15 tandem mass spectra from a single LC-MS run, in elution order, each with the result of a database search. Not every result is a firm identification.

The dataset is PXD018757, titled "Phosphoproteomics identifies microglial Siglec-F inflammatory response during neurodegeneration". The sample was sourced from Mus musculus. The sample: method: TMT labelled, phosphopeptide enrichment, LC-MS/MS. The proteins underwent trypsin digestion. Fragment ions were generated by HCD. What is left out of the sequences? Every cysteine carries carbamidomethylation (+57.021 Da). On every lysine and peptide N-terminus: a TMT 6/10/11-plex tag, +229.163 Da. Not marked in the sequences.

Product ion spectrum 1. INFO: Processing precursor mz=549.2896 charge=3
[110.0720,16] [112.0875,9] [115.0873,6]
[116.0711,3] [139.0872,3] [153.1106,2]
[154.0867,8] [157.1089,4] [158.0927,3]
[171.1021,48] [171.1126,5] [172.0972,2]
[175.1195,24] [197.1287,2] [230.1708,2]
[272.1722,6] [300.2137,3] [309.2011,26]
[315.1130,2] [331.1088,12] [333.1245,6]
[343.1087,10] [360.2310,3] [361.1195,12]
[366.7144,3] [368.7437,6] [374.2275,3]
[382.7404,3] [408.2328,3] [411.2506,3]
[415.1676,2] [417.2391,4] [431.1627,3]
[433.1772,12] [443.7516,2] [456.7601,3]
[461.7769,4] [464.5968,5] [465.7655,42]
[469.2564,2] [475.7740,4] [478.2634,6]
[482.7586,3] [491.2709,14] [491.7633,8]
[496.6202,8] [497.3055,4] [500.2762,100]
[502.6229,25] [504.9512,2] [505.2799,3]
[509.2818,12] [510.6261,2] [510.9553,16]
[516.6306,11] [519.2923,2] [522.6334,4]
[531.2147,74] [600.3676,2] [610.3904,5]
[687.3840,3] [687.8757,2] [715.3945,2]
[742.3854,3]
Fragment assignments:
175.1195  y1
110.0720  immonium H
433.1772  y7-17(2+)
516.6306  parent-98(3+)
112.0875  immonium R-17
610.3904  b3-17
497.3055  b2-17
475.7740  b6(2+)
157.1089  y1-18
158.0927  y1-17
411.2506  b5(2+)
382.7404  b4(2+)
687.3840  b10-98(2+)
374.2275  b4-17(2+)
519.2923  b7(2+)
230.1708  tag ion
Best match: RQLHGESPT[Phospho]RR
Est. probability: 60%
Other possibilities: RQLHGES[Phospho]PTRR, 30%
Positional isomers that this scan does not fully resolve.
Organism: Mus musculus

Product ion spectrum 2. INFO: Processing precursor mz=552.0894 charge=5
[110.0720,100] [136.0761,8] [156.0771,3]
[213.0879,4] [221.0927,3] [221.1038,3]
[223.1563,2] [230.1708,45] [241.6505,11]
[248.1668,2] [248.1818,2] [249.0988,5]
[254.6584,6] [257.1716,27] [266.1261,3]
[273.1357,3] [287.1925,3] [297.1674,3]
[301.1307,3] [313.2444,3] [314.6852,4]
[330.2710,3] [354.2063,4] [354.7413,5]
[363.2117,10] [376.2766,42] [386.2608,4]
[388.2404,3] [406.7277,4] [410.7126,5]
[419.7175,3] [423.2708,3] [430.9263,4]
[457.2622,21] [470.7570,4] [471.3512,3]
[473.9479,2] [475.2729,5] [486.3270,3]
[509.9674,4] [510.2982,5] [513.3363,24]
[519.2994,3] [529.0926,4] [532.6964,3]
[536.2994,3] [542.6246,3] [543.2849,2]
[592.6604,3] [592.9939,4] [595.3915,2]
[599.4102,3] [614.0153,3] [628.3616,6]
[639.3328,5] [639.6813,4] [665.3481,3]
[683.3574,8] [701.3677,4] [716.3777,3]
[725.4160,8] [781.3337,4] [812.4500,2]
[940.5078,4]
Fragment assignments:
110.0720  immonium H
230.1708  tag ion
376.2766  y1
257.1716  y2(2+)
513.3363  y2
457.2622  b3-18
363.2117  y4(2+)
136.0761  immonium Y
725.4160  y4
683.3574  b5-18
628.3616  y3
475.2729  b3
410.7126  b6-18(2+)
701.3677  b5
406.7277  y5(2+)
314.6852  y3(2+)
213.0879  internal-PD
470.7570  y7(2+)
354.2063  y4-18(2+)
940.5078  y7
486.3270  internal-KQ
287.1925  b1
599.4102  internal-LKQ
419.7175  b6(2+)
266.1261  internal-QH
471.3512  internal-LK
388.2404  b2
812.4500  y5
Best match: GTSPEHLKQHY[Phospho]GASPDHK
Est. probability: 55%
Other possibilities: GTS[Phospho]PEHLKQHYGASPDHK, 40%
Positional isomers that this scan does not fully resolve.
Organism: Mus musculus

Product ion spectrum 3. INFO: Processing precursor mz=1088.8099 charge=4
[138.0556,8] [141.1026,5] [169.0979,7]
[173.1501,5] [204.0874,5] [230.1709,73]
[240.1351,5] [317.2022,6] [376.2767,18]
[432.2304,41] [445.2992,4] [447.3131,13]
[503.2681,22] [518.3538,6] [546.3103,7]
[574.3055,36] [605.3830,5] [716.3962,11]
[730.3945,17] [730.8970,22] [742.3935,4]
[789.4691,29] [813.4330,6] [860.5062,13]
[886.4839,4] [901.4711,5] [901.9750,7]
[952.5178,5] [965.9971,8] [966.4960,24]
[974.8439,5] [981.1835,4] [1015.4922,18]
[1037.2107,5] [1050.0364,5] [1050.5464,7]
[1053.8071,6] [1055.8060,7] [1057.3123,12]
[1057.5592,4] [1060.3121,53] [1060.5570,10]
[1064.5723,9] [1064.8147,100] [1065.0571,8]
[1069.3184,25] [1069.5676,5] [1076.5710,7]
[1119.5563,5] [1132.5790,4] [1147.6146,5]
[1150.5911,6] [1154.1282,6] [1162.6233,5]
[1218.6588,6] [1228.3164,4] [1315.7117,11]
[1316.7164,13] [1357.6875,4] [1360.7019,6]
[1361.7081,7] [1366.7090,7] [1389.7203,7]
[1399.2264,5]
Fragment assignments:
230.1709  tag ion
432.2304  b2
574.3055  b4
789.4691  y6
503.2681  b3
730.8970  b11(2+) M+1
376.2767  y1
1015.4922  b9
730.3945  b11(2+)
447.3131  y2
860.5062  y7
1316.7164  y12 M+1
1315.7117  y12
965.9971  b16(2+)
1050.5464  b18(2+) M+1
1076.5710  y9
901.9750  b15(2+) M+1
546.3103  a4
1218.6588  y11
518.3538  y3
317.2022  b1
813.4330  b7
901.4711  b15(2+)
605.3830  y4
240.1351  internal-AAP
1147.6146  y10
1162.6233  y20-98(2+)
1050.0364  b18(2+)
742.3935  b6
Best match: SDAAPAASDSKPSSAEPAPSSKET[Phospho]PAASEAPSSAAK
Est. probability: 50%
Other possibilities: SDAAPAASDSKPSSAEPAPSS[Phospho]KETPAASEAPSSAAK, 25%; SDAAPAASDSKPSSAEPAPS[Phospho]SKETPAASEAPSSAAK, 20%
Positional isomers that this scan does not fully resolve.
Organism: Mus musculus

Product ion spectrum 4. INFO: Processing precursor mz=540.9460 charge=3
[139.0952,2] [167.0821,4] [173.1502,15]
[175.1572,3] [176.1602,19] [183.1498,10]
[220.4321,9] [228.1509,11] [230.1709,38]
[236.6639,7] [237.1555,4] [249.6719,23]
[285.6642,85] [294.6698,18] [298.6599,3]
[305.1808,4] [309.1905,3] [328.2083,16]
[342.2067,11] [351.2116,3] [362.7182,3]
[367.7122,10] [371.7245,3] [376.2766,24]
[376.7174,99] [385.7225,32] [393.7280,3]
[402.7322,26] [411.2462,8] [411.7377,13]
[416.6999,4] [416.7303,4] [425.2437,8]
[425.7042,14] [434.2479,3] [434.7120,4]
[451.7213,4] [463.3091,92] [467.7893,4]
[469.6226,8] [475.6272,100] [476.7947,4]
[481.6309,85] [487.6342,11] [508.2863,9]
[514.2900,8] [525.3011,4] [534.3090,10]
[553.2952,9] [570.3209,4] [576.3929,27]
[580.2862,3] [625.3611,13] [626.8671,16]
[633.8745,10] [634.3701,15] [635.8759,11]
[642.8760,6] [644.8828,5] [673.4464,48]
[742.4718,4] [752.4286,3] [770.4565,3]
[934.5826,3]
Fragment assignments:
463.3091  y2
285.6642  b3-98(2+)
673.4464  y4
230.1709  tag ion
576.3929  y3
376.2766  y1
425.7042  b5-98(2+)
228.1509  b2-98(2+)
342.2067  b4-98(2+)
508.2863  parent-98(3+)
742.4718  y5-98
570.3209  b3-98
Best match: S[Phospho]RDLS[Phospho]PISK
Est. probability: 99%
Chemical formula: C58[13C]8H117N15[15N]2O25P2
Error: +4.4 ppm
Cleavages seen: 4 of 8
Organism: Mus musculus

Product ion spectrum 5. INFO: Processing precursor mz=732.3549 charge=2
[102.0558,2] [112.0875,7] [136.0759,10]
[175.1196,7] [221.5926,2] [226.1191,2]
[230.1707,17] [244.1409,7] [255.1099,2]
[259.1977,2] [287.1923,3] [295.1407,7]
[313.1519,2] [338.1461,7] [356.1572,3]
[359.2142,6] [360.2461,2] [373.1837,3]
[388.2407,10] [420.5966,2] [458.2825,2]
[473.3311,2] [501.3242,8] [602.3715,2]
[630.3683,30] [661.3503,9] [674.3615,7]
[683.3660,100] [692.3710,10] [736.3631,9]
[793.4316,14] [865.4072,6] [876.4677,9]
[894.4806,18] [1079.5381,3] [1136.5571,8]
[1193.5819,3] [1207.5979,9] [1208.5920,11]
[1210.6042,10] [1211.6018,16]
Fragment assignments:
683.3660  parent-98(2+)
630.3683  b4
894.4806  b6
230.1707  tag ion
793.4316  b5
136.0759  immonium Y
388.2407  b2
876.4677  b6-18
736.3631  y6-98
501.3242  b3
244.1409  y2-98
175.1196  y1
112.0875  immonium R-17
865.4072  y7-98
287.1923  b1
1079.5381  y9-98
373.1837  y3-98
259.1977  a1
473.3311  a3
602.3715  a4
360.2461  a2
102.0558  immonium E
Best match: GTIEYTVES[Phospho]R
Est. probability: 99%
Chemical formula: C57[13C]4H100N14[15N]O24P
Error: +3.0 ppm
Cleavages seen: 7 of 9
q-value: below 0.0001
Organism: Mus musculus

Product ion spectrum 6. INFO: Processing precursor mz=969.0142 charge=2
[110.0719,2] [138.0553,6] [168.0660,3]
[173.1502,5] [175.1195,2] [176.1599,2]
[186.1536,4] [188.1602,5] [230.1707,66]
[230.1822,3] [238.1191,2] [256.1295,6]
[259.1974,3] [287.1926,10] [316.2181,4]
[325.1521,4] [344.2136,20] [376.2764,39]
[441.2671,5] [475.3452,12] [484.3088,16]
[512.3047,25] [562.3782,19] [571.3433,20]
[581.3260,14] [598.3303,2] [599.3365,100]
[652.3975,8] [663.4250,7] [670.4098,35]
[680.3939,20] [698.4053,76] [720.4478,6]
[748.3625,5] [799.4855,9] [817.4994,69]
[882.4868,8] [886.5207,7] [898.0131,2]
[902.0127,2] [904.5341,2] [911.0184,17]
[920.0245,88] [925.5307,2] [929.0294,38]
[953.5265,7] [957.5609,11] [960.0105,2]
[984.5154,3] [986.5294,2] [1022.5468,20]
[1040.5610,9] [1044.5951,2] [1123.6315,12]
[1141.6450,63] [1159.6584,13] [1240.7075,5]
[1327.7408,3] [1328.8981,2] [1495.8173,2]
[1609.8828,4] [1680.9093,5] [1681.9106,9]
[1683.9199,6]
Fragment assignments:
599.3365  b5
920.0245  parent-98(2+)
698.4053  b6
817.4994  y6
230.1707  tag ion
1141.6450  y10-98
376.2764  y1
670.4098  a6
512.3047  b4
680.3939  b6-18
1022.5468  b10-98
344.2136  b2
571.3433  a5
562.3782  y3
484.3088  a4
581.3260  b5-18
475.3452  y2
957.5609  y8-98
287.1926  b1
799.4855  y6-18
882.4868  b8
886.5207  y7-98
663.4250  y4
953.5265  b9
720.4478  y5
256.1295  internal-PAS
1240.7075  y11-98
441.2671  b3
316.2181  a2
259.1974  a1
1327.7408  y12-98
925.5307  a9
1044.5951  y9-98
960.0105  parent-18(2+)
238.1191  internal-PAS-18
Best match: GGPASVPSAS[Phospho]PGTSVK
Est. probability: 99%
Chemical formula: C75[13C]8H140N19[15N]2O29P
Error: +3.4 ppm
Cleavages seen: 14 of 15
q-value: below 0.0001
Organism: Mus musculus

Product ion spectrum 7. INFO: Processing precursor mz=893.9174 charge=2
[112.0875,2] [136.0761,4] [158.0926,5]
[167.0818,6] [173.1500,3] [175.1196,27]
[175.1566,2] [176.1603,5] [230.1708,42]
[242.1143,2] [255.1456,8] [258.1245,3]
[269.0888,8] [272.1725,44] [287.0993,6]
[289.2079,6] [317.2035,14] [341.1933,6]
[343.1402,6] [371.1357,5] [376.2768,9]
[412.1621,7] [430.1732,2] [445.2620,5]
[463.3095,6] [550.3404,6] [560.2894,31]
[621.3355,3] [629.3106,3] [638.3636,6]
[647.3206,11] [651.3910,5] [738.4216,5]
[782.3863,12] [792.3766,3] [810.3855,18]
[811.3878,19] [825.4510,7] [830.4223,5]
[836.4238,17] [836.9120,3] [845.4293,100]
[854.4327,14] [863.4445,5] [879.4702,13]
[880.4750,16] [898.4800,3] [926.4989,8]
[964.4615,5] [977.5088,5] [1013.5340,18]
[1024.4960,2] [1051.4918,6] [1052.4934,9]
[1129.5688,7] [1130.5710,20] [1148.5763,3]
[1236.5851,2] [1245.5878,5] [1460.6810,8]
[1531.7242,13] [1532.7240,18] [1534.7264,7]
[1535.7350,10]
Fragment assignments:
272.1725  y2
230.1708  tag ion
560.2894  b3
175.1196  y1
811.3878  b5 M+1
810.3855  b5
317.2035  b1
879.4702  y9-98
782.3863  a5
647.3206  b4
255.1456  y2-17
1129.5688  y11-98
1051.4918  b8
638.3636  y6-98
289.2079  a1
341.1933  y3-98
158.0926  y1-17
445.2620  b2
964.4615  b7
136.0761  immonium Y
792.3766  b5-18
629.3106  b4-18
112.0875  immonium R-17
242.1143  internal-PGS
Best match: SQDSYPGSPSLS[Phospho]PR
Est. probability: 98%
Chemical formula: C70[13C]4H117N19[15N]O29P
Error: +3.6 ppm
Cleavages seen: 9 of 13
Organism: Mus musculus

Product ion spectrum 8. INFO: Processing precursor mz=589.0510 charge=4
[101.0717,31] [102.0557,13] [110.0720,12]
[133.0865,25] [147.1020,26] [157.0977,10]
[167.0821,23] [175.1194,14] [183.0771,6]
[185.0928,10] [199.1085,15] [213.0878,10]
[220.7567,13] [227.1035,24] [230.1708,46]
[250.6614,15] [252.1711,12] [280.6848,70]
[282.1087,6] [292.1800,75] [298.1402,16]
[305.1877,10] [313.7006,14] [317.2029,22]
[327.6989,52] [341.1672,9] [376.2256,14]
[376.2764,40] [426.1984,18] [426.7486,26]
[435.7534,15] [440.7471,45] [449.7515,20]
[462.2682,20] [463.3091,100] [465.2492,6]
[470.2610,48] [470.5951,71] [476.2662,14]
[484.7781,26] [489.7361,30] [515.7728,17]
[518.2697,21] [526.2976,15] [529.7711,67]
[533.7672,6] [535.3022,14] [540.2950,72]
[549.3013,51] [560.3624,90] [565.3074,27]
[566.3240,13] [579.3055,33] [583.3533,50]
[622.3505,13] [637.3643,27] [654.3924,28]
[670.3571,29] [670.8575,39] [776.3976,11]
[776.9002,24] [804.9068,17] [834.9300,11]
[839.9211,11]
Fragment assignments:
463.3091  y2
560.3624  y3
280.6848  y3(2+)
529.7711  b7(2+)
230.1708  tag ion
376.2764  y1
670.8575  b10-98(2+) M+1
579.3055  b8(2+)
670.3571  b10-98(2+)
317.2029  b1
449.7515  y7-18(2+)
804.9068  b13-98(2+)
102.0557  immonium E
776.3976  b12-98(2+)
465.2492  b6(2+)
Best match: SPERTEEVLS[Phospho]PDGSPSK
Est. probability: 98%
Chemical formula: C91[13C]8H164N23[15N]2O38P
Error: +5.7 ppm
Cleavages seen: 7 of 16
Organism: Mus musculus

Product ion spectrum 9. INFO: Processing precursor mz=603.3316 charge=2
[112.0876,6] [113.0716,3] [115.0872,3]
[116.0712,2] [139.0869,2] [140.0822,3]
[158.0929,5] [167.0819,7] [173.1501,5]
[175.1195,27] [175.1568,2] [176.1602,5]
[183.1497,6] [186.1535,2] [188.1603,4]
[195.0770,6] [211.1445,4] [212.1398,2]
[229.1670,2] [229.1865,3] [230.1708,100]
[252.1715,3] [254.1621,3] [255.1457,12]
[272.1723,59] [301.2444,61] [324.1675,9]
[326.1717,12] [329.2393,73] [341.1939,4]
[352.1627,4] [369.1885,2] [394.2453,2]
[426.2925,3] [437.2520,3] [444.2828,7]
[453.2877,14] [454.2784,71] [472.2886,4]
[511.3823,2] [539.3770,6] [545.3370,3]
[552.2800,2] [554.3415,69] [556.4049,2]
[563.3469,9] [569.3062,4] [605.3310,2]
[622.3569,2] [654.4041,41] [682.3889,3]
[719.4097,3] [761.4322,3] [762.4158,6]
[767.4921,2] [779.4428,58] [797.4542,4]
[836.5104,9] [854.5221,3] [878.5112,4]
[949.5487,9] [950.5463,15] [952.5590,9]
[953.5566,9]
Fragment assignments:
230.1708  tag ion
329.2393  b1
454.2784  y4-98
554.3415  parent-98(2+)
301.2444  a1
272.1723  y2
779.4428  y7-98
654.4041  b4
175.1195  y1
326.1717  internal-PLD
255.1457  y2-17
836.5104  b6-98
183.1497  internal-PL-28
539.3770  b3
112.0876  immonium R-17
158.0929  y1-17
569.3062  y5-98
341.1939  y3-98
211.1445  internal-PL
682.3889  y6-98
426.2925  b2
254.1621  y2-18
767.4921  b5
511.3823  a3
Best match: VPLDLS[Phospho]PR
Est. probability: 99%
Chemical formula: C48[13C]4H90N12[15N]O17P
Error: +5.5 ppm
Cleavages seen: 7 of 7
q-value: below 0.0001
Organism: Mus musculus

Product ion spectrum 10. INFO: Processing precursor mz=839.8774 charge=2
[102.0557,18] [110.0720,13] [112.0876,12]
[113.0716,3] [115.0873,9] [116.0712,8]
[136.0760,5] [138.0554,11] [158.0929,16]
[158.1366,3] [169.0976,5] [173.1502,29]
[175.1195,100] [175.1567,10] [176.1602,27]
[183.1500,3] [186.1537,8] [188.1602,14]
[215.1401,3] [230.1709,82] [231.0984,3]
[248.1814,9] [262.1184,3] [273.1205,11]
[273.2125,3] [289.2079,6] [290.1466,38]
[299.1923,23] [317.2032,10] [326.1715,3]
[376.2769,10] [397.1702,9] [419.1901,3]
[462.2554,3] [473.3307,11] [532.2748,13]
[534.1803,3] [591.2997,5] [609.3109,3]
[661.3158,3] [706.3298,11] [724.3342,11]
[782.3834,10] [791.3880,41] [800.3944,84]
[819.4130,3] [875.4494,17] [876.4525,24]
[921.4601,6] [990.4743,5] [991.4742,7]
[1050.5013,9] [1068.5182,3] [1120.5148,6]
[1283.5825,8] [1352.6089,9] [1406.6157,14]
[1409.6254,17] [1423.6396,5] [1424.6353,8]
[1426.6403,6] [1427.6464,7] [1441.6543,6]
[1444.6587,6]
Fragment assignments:
175.1195  y1
230.1709  tag ion
290.1466  y2
102.0557  immonium E
875.4494  y7
158.0929  y1-17
532.2748  y4
112.0876  immonium R-17
273.1205  y2-17
706.3298  b4-98
397.1702  b1
990.4743  y8
591.2997  b3-98
136.0760  immonium Y
819.4130  b5-98
419.1901  y3
661.3158  y5
462.2554  b2-98
Best match: S[Phospho]YEDLTELEDR
Est. probability: 99%
Chemical formula: C65[13C]4H109N15[15N]O30P
Error: +3.9 ppm
Cleavages seen: 8 of 10
Organism: Mus musculus

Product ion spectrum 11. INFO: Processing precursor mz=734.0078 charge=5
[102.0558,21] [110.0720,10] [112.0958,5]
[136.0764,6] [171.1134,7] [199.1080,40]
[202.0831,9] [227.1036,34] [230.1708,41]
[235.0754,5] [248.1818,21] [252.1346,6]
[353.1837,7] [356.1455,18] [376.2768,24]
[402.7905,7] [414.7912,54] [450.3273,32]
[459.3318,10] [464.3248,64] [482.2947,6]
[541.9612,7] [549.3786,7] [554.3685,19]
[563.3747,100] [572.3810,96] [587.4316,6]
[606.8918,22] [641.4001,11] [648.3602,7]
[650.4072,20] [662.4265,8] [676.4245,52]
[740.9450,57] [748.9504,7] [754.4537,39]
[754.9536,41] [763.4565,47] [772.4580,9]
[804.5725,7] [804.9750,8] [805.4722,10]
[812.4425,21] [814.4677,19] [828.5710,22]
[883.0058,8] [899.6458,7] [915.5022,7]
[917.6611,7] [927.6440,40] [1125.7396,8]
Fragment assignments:
563.3747  b6(2+)
572.3810  y6(2+)
464.3248  b4(2+)
740.9450  b9(2+)
414.7912  b3(2+)
676.4245  b8(2+)
763.4565  y10-98(2+)
230.1708  tag ion
927.6440  b4
199.1080  internal-PT
227.1036  internal-PE
376.2768  y1
828.5710  b3
606.8918  y7-98(2+)
102.0558  immonium E
812.4425  y10(2+)
650.4072  y8-98(2+)
554.3685  b6-18(2+)
814.4677  b10(2+)
356.1455  internal-PEE
459.3318  y4(2+)
202.0831  internal-SN
1125.7396  b6
899.6458  y4-18
171.1134  internal-PT-28
917.6611  y4
804.5725  y3
541.9612  y10(3+)
402.7905  y3(2+)
587.4316  b1
235.0754  internal-M[Oxidation]S
Best match: KLQVPTPEEM[Oxidation]SNLTPESS[Phospho]PELAKK
Est. probability: 98%
Chemical formula: C147[13C]16H274N33[15N]4O52PS
Error: +5.9 ppm
Cleavages seen: 12 of 23
Organism: Mus musculus

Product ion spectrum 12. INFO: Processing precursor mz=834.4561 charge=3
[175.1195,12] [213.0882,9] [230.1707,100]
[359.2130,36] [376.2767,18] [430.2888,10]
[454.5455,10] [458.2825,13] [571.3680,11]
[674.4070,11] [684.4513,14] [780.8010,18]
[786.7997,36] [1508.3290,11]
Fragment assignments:
230.1707  tag ion
359.2130  b1
376.2767  y1
684.4513  b4
458.2825  b2
674.4070  y4
571.3680  b3
430.2888  a2
Best match: EVLLLM[Oxidation]S[Phospho]ACKQPSNK
Est. probability: 80%
Other possibilities: EVLLLM[Oxidation]SACKQPS[Phospho]NK, 5%
Positional isomers that this scan does not fully resolve.
Organism: Mus musculus

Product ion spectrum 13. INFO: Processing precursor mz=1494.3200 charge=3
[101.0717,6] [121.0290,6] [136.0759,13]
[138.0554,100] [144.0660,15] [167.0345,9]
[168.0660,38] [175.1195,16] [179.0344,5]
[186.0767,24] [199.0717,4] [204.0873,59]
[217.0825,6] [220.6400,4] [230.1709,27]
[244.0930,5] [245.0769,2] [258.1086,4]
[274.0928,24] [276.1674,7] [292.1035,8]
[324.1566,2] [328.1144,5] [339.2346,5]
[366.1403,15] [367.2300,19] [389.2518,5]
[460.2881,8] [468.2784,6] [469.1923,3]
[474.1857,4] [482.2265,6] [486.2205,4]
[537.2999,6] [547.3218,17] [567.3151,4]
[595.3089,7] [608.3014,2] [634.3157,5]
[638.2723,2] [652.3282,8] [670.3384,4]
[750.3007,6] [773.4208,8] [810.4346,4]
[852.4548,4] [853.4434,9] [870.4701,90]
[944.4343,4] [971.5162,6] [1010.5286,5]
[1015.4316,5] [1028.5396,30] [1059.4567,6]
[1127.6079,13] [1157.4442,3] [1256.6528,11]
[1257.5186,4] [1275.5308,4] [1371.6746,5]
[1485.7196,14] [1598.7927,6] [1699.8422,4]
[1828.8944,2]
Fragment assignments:
870.4701  y8
1028.5396  y10
230.1709  tag ion
367.2300  b1
547.3218  y5
175.1195  y1
1485.7196  y14
136.0759  immonium Y
1127.6079  y11
1256.6528  y12
853.4434  y8-17
652.3282  b4-98
773.4208  y7
460.2881  y4
276.1674  y2
595.3089  internal-PPESAI
217.0825  internal-DT
1059.4567  b7-98
537.2999  b3-98
468.2784  b2
101.0717  immonium Q
482.2265  internal-PPESA
750.3007  b4
971.5162  y9
1598.7927  y15
389.2518  y3
244.0930  internal-DQ
1010.5286  y10-18
1371.6746  y13
339.2346  a1
1275.5308  b9-98
199.0717  internal-DT-18
944.4343  b6-98
258.1086  internal-QE
486.2205  internal-DQEL
474.1857  internal-TDQE
852.4548  y8-18
1699.8422  y16
1157.4442  b7
324.1566  internal-PPE
1828.8944  y17
638.2723  b9-98(2+)
245.0769  internal-ED
Best match: HTS[Phospho]DYEDTDTEGGAYTDQELDETLNDEVGTPPESAITR
Est. probability: 90%
Chemical formula: C180[13C]4H280N46[15N]O81P
Error: +6.8 ppm
Cleavages seen: 20 of 37
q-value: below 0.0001
Organism: Mus musculus

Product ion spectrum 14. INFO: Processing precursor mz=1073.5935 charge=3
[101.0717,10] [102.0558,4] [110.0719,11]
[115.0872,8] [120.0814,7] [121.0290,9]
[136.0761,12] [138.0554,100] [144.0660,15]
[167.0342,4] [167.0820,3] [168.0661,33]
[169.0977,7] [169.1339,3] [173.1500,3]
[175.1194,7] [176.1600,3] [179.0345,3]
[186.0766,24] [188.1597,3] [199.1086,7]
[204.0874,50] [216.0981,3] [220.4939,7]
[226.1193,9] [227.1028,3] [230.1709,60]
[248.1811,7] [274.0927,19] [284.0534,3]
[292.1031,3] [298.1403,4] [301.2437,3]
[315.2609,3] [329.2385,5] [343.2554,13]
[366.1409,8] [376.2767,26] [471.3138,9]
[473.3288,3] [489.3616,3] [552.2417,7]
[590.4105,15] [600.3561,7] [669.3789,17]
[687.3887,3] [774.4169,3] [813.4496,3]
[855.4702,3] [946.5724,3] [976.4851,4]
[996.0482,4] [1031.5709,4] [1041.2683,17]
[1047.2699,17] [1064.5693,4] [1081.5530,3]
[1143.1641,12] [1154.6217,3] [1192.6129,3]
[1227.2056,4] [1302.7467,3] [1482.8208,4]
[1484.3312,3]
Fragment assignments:
230.1709  tag ion
376.2767  y1
669.3789  b4-98
590.4105  y3
343.2554  b1
101.0717  immonium Q
471.3138  b2
600.3561  b3
1031.5709  b16-98(2+)
102.0558  immonium E
996.0482  b15-98(2+)
489.3616  y2
315.2609  a1
1302.7467  y10
1192.6129  b18-17(2+)
946.5724  y6
Best match: LQES[Phospho]PAPEKGEVLGDALQLDTLK
Est. probability: 99%
Chemical formula: C131[13C]12H240N30[15N]3O47P
Error: +4.1 ppm
Cleavages seen: 8 of 22
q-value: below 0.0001
Organism: Mus musculus

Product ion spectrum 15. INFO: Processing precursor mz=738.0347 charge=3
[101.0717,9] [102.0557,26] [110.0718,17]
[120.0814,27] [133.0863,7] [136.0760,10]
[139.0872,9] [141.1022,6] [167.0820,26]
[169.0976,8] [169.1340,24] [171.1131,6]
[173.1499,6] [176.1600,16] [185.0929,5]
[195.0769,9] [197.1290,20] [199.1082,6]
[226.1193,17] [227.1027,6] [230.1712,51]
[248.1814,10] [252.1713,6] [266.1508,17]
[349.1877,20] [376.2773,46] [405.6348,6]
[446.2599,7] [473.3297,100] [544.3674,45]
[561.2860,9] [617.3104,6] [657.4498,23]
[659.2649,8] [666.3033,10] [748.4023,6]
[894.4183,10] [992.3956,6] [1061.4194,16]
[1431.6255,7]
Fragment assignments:
473.3297  y2
230.1712  tag ion
376.2773  y1
544.3674  y3
120.0814  immonium F
102.0557  immonium E
169.1340  internal-PV-28
657.4498  y4
197.1290  internal-PV
1061.4194  b7-18
894.4183  b6-98
561.2860  b3-98
659.2649  b3
169.0976  internal-AP
446.2599  b2-98
992.3956  b6
141.1022  internal-AP-28
Best match: S[Phospho]FDFEGSLS[Phospho]PVIAPK
Est. probability: 55%
Other possibilities: S[Phospho]FDFEGS[Phospho]LSPVIAPK, 40%
Positional isomers that this scan does not fully resolve.
Organism: Mus musculus